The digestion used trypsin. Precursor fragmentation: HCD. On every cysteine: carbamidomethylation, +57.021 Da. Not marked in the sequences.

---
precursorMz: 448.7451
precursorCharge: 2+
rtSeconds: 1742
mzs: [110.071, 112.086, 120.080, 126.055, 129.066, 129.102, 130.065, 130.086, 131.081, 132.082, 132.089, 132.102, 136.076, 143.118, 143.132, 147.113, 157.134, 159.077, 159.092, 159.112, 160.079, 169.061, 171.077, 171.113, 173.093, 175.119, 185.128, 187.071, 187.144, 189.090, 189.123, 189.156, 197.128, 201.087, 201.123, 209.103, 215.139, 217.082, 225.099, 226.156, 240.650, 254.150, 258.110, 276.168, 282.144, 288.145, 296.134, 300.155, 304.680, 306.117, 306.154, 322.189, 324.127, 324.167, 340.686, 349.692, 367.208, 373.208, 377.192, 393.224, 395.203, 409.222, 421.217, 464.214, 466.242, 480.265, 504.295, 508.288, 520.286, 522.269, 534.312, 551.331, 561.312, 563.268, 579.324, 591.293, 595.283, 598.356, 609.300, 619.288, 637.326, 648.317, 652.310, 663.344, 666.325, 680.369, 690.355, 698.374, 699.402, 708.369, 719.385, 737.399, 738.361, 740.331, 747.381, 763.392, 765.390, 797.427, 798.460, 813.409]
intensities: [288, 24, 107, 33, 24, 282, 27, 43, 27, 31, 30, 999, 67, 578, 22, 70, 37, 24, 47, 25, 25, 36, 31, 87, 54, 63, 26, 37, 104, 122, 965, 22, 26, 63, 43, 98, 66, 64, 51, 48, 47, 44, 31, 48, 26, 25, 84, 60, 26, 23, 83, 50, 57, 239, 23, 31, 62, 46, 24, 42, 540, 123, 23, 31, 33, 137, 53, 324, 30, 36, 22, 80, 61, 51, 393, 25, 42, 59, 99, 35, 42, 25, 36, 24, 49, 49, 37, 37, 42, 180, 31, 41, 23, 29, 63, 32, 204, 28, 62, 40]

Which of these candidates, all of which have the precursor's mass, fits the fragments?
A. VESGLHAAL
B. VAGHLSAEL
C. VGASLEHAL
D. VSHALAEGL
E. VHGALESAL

Candidate D. Matched fragment ions of the b and y series: 3 for A, 4 for B, 3 for C, 8 for D and 3 for E.

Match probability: 99%
Labelled peaks: 132.102 = y1 | 189.123 = y2 | 324.167 = b3 | 395.203 = b4 | 508.288 = b5 | 579.324 = b6 | 708.369 = b7 | 765.390 = b8 | 171.113 = y2-H2O | 300.155 = y3-H2O | 306.154 = b3-H2O | 377.192 = b4-H2O | 561.312 = b6-H2O | 690.355 = b7-H2O | 747.381 = b8-H2O | 159.112 = a2 | 367.208 = a4 | 551.331 = a6 | 680.369 = a7 | 737.399 = a8 | 157.134 = int(AL-CO) | 159.077 = int(EG-CO) | 169.061 = int(EG-H2O) | 173.093 = int(AE-CO) | 185.128 = int(AL) | 187.071 = int(EG) | 201.087 = int(AE) | 209.103 = int(HA) | 225.099 = int(SH) | 258.110 = int(AEG) | 296.134 = int(SHA) | 322.189 = int(HAL) | 393.224 = int(HALA) | 409.222 = int(SHAL) | 110.071 = Imm-H